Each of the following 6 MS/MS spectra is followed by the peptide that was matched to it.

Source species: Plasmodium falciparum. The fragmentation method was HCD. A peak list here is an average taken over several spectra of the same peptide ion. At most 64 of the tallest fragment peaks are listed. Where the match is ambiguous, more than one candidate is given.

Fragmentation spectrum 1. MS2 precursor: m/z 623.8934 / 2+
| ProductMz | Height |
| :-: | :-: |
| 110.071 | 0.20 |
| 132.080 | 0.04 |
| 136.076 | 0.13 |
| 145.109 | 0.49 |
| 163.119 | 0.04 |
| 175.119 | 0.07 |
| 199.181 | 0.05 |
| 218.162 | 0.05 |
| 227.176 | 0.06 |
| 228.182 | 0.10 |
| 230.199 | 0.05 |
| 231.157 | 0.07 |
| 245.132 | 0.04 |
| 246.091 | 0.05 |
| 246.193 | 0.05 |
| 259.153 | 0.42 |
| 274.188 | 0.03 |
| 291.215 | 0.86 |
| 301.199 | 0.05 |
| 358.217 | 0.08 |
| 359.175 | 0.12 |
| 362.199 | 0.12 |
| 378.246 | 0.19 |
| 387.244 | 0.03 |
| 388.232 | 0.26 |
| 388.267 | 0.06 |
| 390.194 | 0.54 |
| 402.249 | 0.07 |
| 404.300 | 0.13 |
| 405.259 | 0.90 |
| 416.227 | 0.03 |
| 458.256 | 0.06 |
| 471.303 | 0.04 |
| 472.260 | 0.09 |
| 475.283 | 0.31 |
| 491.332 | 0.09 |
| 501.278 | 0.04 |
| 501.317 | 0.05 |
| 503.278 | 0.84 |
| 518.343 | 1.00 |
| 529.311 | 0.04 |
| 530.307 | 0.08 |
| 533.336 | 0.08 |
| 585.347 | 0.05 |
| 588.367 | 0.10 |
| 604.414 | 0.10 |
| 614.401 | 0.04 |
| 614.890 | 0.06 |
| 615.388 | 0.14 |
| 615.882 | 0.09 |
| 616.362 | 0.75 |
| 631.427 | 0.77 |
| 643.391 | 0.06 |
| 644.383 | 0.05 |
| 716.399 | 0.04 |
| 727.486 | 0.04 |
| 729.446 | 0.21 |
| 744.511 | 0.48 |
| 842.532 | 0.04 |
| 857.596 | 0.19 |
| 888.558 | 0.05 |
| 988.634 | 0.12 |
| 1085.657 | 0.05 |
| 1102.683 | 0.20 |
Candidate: (itraq4)-NMLLIINK(itraq4)
Estimated probability: 99%
Interpreted peaks: 291.215 y1 +K(itraq4), 405.259 y2 +N, 518.343 y3 +I, 631.427 y4 +I, 744.511 y5 +L, 857.596 y6 +L, 988.634 y7 +M, 259.153 b1 +(itraq4)-N, 390.194 b2 +M, 503.278 b3 +L, 616.362 b4 +L, 729.446 b5 +I, 842.532 b6 +I, 274.188 y1-NH3, 387.244 y2-H2O, 388.232 y2-NH3, 501.317 y3-NH3, 614.401 y4-NH3, 727.486 y5-NH3, 231.157 a1, 362.199 a2, 475.283 a3, 588.367 a4, 614.890 prec-H2O^2, 199.181 internal LL-CO, 227.176 internal LL, 245.132 internal ML, 358.217 internal MLL, 471.303 internal MLLI, 145.109 tag ion

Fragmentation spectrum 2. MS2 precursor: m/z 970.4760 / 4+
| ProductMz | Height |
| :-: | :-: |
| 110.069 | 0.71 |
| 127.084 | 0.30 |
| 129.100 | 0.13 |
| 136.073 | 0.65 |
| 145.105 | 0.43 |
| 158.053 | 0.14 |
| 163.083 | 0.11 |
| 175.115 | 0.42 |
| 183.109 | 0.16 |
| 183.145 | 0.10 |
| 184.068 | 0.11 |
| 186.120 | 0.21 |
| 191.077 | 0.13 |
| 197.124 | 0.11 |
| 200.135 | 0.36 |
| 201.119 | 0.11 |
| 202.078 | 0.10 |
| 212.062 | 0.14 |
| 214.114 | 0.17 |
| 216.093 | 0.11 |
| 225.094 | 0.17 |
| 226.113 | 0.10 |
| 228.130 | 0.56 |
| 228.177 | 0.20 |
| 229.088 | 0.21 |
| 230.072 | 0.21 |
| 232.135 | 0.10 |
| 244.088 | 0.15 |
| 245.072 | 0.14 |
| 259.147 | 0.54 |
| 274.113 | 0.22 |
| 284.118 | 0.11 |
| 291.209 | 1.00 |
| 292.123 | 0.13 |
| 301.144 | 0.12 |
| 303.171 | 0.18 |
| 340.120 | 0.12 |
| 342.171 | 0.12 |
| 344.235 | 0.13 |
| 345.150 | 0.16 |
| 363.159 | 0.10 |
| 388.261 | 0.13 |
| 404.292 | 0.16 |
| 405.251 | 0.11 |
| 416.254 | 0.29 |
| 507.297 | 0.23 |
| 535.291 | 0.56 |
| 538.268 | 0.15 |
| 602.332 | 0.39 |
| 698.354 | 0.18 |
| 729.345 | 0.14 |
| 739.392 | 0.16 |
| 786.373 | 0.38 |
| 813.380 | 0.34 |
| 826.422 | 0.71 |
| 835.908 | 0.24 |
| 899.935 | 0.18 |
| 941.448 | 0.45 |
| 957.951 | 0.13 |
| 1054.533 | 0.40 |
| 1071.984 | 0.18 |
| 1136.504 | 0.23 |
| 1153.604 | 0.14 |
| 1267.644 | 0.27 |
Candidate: (itraq4)-NLYYDEENK(itraq4)NVQDNDELNINVIDSHWLQR
Estimated probability: 99%
Interpreted peaks: 175.115 y1 +R, 303.171 y2 +Q, 416.254 y3 +L, 602.332 y4 +W, 739.392 y5 +H, 826.422 y6 +S, 941.448 y7 +D, 1054.533 y8 +I, 1153.604 y9 +V, 1267.644 y10 +N, 259.147 b1 +(itraq4)-N, 535.291 b3 +LY, 698.354 b4 +Y, 813.380 b5 +D, 729.345 b9^2, 786.373 b10^2 +N, 835.908 b11^2 +V, 899.935 b12^2 +Q, 1071.984 b15^2 +DND, 1136.504 b16^2 +E, 344.235 a2, 507.297 a3, 186.120 internal NV-CO, 200.135 internal VQ-CO, 202.078 internal DN-CO, 214.114 internal NV, 216.093 internal EN-CO, 225.094 internal SH, 228.130 internal VQ, 230.072 internal DN, 244.088 internal EN, 245.072 internal DE, 340.120 internal DSH, 342.171 internal NVQ, 110.069 imm(H), 136.073 imm(Y), 145.105 tag ion

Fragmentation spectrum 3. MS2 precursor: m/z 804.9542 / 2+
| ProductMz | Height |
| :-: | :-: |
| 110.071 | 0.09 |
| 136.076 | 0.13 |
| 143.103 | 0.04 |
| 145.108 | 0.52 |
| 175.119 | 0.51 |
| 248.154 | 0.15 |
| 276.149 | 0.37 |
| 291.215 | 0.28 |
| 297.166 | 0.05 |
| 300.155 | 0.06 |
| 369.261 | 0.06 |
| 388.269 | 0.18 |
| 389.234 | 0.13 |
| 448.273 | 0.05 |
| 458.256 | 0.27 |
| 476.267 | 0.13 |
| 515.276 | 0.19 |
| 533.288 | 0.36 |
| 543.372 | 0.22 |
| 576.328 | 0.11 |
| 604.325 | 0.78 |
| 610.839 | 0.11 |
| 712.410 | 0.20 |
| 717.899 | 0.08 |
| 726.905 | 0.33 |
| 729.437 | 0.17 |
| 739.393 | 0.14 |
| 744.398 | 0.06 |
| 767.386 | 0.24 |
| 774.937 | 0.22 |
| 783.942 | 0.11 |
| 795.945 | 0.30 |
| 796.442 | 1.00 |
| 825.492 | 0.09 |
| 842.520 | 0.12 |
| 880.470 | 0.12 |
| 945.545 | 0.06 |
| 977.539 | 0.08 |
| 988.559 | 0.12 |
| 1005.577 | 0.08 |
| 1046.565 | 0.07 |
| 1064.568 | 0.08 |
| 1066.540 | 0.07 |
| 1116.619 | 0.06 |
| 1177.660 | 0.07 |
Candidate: (itraq4)-MISGAYLGEIVRR
Estimated probability: 99%
Interpreted peaks: 175.119 y1 +R, 543.372 y4 +IVR, 729.437 y6 +GE, 842.520 y7 +L, 1005.577 y8 +Y, 610.839 y11^2 +SGA, 276.149 b1 +(itraq4)-M, 389.234 b2 +I, 476.267 b3 +S, 533.288 b4 +G, 604.325 b5 +A, 767.386 b6 +Y, 880.470 b7 +L, 1066.540 b9 +GE, 717.899 b12^2 +IVR, 712.410 y6-NH3, 825.492 y7-NH3, 988.559 y8-NH3, 1116.619 y10-NH3, 458.256 b3-H2O, 515.276 b4-H2O, 248.154 a1, 448.273 a3, 576.328 a5, 739.393 a6, 795.945 prec-H2O^2, 796.442 prec-NH3^2, 300.155 internal LGE, 369.261 internal IVR, 136.076 imm(Y), 145.108 tag ion

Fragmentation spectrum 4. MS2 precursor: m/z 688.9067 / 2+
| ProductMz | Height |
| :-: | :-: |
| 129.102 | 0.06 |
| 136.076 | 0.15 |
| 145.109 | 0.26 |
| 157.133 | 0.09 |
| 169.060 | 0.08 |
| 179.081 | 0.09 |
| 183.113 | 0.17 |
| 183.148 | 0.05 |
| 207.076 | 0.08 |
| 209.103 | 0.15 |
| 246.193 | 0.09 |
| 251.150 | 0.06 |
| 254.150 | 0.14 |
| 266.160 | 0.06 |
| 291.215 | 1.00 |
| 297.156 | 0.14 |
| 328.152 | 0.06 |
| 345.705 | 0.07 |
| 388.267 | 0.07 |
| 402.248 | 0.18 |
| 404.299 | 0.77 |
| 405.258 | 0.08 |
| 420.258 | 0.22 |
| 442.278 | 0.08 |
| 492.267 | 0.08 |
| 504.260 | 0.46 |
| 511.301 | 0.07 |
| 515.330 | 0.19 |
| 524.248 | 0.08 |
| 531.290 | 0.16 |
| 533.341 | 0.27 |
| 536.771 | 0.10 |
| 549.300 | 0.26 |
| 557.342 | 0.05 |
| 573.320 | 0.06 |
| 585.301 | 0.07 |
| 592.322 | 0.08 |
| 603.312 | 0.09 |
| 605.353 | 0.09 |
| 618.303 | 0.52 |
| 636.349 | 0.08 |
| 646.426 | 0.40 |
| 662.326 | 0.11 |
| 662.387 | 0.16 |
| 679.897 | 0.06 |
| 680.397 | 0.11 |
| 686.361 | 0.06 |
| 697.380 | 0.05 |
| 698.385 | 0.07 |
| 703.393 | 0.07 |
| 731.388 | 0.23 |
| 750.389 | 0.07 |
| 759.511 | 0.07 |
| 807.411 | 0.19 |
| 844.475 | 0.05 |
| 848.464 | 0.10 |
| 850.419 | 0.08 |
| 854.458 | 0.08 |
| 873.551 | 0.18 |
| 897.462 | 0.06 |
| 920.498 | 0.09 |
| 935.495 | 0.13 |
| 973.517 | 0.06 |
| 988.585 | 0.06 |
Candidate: (itraq4)-MLDNIIEIK(itraq4)
Estimated probability: 99%
Interpreted peaks: 291.215 y1 +K(itraq4), 404.299 y2 +I, 533.341 y3 +E, 646.426 y4 +I, 759.511 y5 +I, 873.551 y6 +N, 988.585 y7 +D, 504.260 b3 +(itraq4)-MLD, 618.303 b4 +N, 731.388 b5 +I, 844.475 b6 +I, 973.517 b7 +E, 515.330 y3-H2O, 703.393 a5, 679.897 prec-H2O^2, 680.397 prec-NH3^2, 145.109 tag ion

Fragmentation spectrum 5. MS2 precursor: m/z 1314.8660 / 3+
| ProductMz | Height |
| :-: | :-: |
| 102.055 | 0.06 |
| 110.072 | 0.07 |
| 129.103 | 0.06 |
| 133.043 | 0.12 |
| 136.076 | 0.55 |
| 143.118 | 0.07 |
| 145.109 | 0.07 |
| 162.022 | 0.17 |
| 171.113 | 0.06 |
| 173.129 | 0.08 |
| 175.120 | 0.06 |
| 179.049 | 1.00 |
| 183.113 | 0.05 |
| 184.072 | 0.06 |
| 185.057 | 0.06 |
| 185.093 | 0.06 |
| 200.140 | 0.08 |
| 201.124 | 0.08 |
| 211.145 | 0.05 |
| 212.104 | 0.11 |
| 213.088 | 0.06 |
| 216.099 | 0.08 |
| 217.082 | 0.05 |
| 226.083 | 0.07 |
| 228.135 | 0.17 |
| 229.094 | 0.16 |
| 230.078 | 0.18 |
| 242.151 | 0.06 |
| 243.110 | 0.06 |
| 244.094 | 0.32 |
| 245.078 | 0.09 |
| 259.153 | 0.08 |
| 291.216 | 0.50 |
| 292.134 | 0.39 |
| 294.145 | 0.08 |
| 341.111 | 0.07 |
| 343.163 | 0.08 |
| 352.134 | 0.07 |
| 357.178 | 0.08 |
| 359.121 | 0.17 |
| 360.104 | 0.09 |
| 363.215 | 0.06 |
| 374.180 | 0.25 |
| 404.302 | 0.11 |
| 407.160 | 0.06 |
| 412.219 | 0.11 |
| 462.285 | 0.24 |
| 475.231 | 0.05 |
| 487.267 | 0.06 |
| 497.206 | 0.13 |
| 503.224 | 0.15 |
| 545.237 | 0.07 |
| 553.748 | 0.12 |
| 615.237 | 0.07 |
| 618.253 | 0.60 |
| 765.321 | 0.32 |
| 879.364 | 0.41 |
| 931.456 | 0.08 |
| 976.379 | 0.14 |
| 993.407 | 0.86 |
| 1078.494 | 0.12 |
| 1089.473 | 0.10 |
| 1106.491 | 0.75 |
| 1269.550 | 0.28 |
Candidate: (itraq4)-NDEDFNNLYMGIQDDPSINEQNEYDDEDSSLC(cam)
Estimated probability: 90%
Interpreted peaks: 179.049 y1 +C(cam), 292.134 y2 +L, 259.153 b1 +(itraq4)-N, 374.180 b2 +D, 503.224 b3 +E, 618.253 b4 +D, 765.321 b5 +F, 879.364 b6 +N, 993.407 b7 +N, 1106.491 b8 +L, 1269.550 b9 +Y, 976.379 b7-NH3, 1089.473 b8-NH3, 475.231 a3, 1078.494 a8, 143.118 internal GI-CO, 171.113 internal GI, 173.129 internal SI-CO, 183.113 internal SI-H2O, 185.093 internal PS, 200.140 internal NL-CO, 201.124 internal SI, 213.088 internal DP, 216.099 internal QD-CO, 217.082 internal DE-CO, 228.135 internal NL, 229.094 internal NN, 242.151 internal IQ, 243.110 internal QN, 244.094 internal QD, 245.078 internal DE, 352.134 internal YMG, 357.178 internal IQD, 359.121 internal QDD, 360.104 internal DED, 407.160 internal NEY, 412.219 internal PSIN, 102.055 imm(E), 133.043 imm(C(cam)), 136.076 imm(Y), 145.109 tag ion

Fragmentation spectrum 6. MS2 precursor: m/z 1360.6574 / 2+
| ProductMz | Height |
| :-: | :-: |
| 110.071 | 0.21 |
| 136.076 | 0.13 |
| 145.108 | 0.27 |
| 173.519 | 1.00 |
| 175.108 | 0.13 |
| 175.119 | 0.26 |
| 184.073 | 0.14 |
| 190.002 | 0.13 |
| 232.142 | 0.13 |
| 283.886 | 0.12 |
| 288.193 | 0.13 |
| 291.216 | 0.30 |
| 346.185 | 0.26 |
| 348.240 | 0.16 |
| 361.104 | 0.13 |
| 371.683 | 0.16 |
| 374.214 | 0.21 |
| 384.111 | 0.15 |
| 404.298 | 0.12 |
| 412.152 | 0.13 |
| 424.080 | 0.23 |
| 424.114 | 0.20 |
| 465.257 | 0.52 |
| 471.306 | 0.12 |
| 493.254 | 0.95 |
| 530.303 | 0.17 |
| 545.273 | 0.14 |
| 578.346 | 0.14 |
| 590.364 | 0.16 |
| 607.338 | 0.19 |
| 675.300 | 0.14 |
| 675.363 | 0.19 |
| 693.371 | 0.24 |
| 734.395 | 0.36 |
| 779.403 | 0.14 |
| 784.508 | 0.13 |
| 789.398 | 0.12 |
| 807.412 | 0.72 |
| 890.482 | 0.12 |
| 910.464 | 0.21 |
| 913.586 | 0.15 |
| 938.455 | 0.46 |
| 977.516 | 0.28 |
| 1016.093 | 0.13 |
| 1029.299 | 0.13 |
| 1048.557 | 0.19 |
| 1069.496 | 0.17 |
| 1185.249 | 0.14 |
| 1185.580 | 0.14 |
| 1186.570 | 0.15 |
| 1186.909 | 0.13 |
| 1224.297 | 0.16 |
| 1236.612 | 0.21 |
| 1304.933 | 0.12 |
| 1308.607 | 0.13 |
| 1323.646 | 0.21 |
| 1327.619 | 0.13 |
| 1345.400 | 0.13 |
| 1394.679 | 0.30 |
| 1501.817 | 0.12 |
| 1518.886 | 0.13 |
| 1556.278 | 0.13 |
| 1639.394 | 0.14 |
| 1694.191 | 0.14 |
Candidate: (itraq4)-SGGFLSNMMGTVASGMASGVGFGVAQR
Estimated probability: 99%
Interpreted peaks: 175.119 y1 +R, 374.214 y3 +AQ, 530.303 y5 +GV, 734.395 y7 +GF, 890.482 y9 +GV, 977.516 y10 +S, 1048.557 y11 +A, 1236.612 y13 +GM, 1323.646 y14 +S, 1394.679 y15 +A, 232.142 b1 +(itraq4)-S, 346.185 b3 +GG, 493.254 b4 +F, 693.371 b6 +LS, 807.412 b7 +N, 938.455 b8 +M, 1069.496 b9 +M, 675.363 b6-H2O, 789.398 b7-H2O, 1308.607 b12-H2O, 465.257 a4, 910.464 a8, 145.108 tag ion